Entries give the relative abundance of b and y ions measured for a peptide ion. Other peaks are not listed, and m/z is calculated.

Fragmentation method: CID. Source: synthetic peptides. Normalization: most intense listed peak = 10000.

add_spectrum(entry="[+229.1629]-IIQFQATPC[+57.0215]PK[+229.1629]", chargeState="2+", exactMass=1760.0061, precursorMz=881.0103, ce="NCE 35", mz=[343.254,376.276,456.338,473.328,584.397,633.359,730.412,731.465,831.460,859.524,902.497,930.561,1030.555,1031.609,1177.624,1288.692,1305.682,1418.766], abundance=[1700,500,1700,5000,2600,500,10000,3999,3401,3501,2000,3000,1400,6802,2000,2000,1400,1899], assignment=["b1","y1","b2","y2","b3","y3","y4","b4","y5","b5","y6","b6","y7","b7","y8","b9","y9","y10"])

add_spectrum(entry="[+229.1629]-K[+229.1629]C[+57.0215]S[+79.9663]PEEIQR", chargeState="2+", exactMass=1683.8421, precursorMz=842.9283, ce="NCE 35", mz=[303.178,416.262,545.304,587.428,635.301,674.347,747.459,755.872,771.400,938.398,1098.429,1140.552,1269.595,1382.679,1510.738], abundance=[200,1500,1700,1300,100,200,400,500,10000,100,300,1000,1200,400,500], assignment=["y2","y3","y4","b1","b6(2+)","y5","b2","b8(2+)","y6","y7","y8","b5","b6","b7","b8"])

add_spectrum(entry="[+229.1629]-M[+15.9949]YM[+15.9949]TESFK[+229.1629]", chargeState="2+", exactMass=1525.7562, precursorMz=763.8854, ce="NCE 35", mz=[376.276,377.206,523.344,540.269,610.376,687.304,739.419,788.352,840.466,917.395,987.502,1004.427,1150.565,1151.495], abundance=[3899,3101,2700,1300,10000,2700,2800,400,3899,4500,1899,900,3701,2800], assignment=["y1","b1","y2","b2","y3","b3","y4","b4","y5","b5","y6","b6","y7","b7"])

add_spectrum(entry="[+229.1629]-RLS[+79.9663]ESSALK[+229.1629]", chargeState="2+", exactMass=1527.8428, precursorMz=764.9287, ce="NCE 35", mz=[367.734,376.276,386.271,432.255,485.234,489.360,499.355,560.397,572.297,577.294,647.429,666.354,734.461,795.396,863.504,882.428,969.460,1030.502,1040.498,1143.586,1153.582], abundance=[200,7100,3301,300,300,2600,8198,2900,200,3501,4099,2700,10000,1801,5000,800,200,2000,800,1200,3701], assignment=["y5(2+)","y1","b1","y6(2+)","b6(2+)","y2","b2","y3","y8(2+)","b8(2+)","y4","b3","y5","b4","y6","b5","b6","y7","b7","y8","b8"])

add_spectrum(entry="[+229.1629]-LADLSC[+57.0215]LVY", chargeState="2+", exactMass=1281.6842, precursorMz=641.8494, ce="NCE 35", mz=[281.150,529.318,889.465,1002.549], abundance=[1111,6664,2222,10000], assignment=["y2","b3","b6","b7"])

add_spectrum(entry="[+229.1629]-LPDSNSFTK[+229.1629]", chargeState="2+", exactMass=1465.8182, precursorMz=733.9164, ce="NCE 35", mz=[343.254,376.276,477.323,555.334,562.793,624.392,642.366,711.424,756.409,825.467,843.441,912.499,990.509,1027.526,1091.557,1124.578], abundance=[3799,700,1000,5298,700,800,200,1400,300,600,200,6499,300,300,300,10000], assignment=["b1","y1","y2","b3","y8(2+)","y3","b4","y4","b5","y5","b6","y6","b7","y7","b8","y8"])

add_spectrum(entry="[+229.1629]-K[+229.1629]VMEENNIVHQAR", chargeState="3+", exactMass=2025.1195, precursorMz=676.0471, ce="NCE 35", mz=[246.156,256.140,294.218,305.675,343.752,362.217,374.215,409.272,419.238,473.793,476.260,511.274,538.315,540.781,587.428,595.336,605.302,610.342,652.358,686.497,708.900,720.357,723.426,758.434,817.537,826.963,837.469,890.993,926.511,946.580,951.512,1075.622,1080.554,1189.665,1209.597,1303.708,1340.638,1416.792,1439.706,1515.860], abundance=[300,200,1000,100,1200,100,800,1400,100,2300,700,3101,2000,300,900,3799,400,4399,10000,800,5298,500,1300,4199,400,1000,1300,1200,4099,500,1500,400,1500,100,400,200,400,100,200,300], assignment=["y2","y4(2+)","b1(2+)","y5(2+)","b2(2+)","y6(2+)","y3","b3(2+)","y7(2+)","b4(2+)","y8(2+)","y4","b5(2+)","y9(2+)","b1","b6(2+)","y10(2+)","y5","b7(2+)","b2","b8(2+)","y12(2+)","y6","b9(2+)","b3","b10(2+)","y7","b11(2+)","b12(2+)","b4","y8","b5","y9","b6","y10","b7","y11","b8","y12","b9"])

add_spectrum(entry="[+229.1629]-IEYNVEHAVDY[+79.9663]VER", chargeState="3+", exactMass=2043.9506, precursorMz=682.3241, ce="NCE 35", mz=[304.162,343.254,403.230,472.297,534.729,557.790,593.309,599.250,635.360,642.843,646.260,648.785,700.356,705.806,749.403,761.287,787.338,821.871,848.472,851.859,860.355,871.405,931.392,935.927,977.514,1068.451,1114.573,1197.494], abundance=[200,300,200,1000,3401,10000,6299,300,1200,2500,3101,600,3101,100,3201,3701,500,1000,2600,300,6699,900,5898,1100,7202,1700,100,100], assignment=["y2","b1","y3","b2","y8(2+)","b7(2+)","b8(2+)","y9(2+)","b3","b9(2+)","y4","y10(2+)","b10(2+)","y11(2+)","b4","y5","y12(2+)","b11(2+)","b5","y13(2+)","y6","b12(2+)","y7","b13(2+)","b6","y8","b7","y9"])

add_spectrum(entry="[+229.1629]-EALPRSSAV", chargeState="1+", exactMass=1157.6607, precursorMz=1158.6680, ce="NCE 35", mz=[359.213,430.250,543.334,616.341,729.425,796.488,800.462,883.520,970.552,1041.589], abundance=[400,1100,2400,1600,400,1200,10000,500,500,1400], assignment=["b1","b2","b3","y6","y7","b5","y8","b6","b7","b8"])

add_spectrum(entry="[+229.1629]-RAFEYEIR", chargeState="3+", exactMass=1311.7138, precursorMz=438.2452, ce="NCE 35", mz=[175.119,193.639,229.158,288.203,290.658,302.692,355.179,367.213,417.246,428.714,448.745,513.266,569.808,580.309,709.352,1025.525], abundance=[800,200,200,6001,100,200,300,1500,800,400,1200,10000,1300,1400,200,200], assignment=["y1","b1(2+)","b2(2+)","y2","y4(2+)","b3(2+)","y5(2+)","b4(2+)","y3","y6(2+)","b5(2+)","b6(2+)","b7(2+)","y4","y5","b6"])

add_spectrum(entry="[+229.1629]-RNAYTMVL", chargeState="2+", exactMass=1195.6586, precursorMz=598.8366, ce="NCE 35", mz=[231.170,367.711,386.271,418.235,483.755,500.314,533.289,571.351,734.415,835.462,966.503,1065.571], abundance=[300,200,200,1000,7300,100,10000,200,300,400,1700,300], assignment=["y2","b4(2+)","b1","b5(2+)","b6(2+)","b2","b7(2+)","b3","b4","b5","b6","b7"])

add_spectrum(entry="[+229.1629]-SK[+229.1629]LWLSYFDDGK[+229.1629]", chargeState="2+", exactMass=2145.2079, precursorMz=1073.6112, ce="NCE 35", mz=[376.276,433.297,487.245,548.324,587.303,663.351,668.905,674.460,742.439,787.544,799.953,810.419,857.466,885.977,915.514,973.483,1060.515,1086.708,1173.599,1336.803,1359.678,1472.762,1483.871,1598.898,1713.925,1770.947,1830.020], abundance=[600,8901,100,4099,300,900,300,1801,300,2200,800,1400,2300,300,1500,4500,1600,2100,3000,600,2100,1000,1100,5400,10000,300,300], assignment=["y1","y2","y6(2+)","y3","y8(2+)","y4","b7(2+)","b2","b8(2+)","b3","b9(2+)","y5","b10(2+)","b11(2+)","y11(2+)","y6","y7","b5","y8","b7","y9","y10","b8","b9","b10","b11","y11"])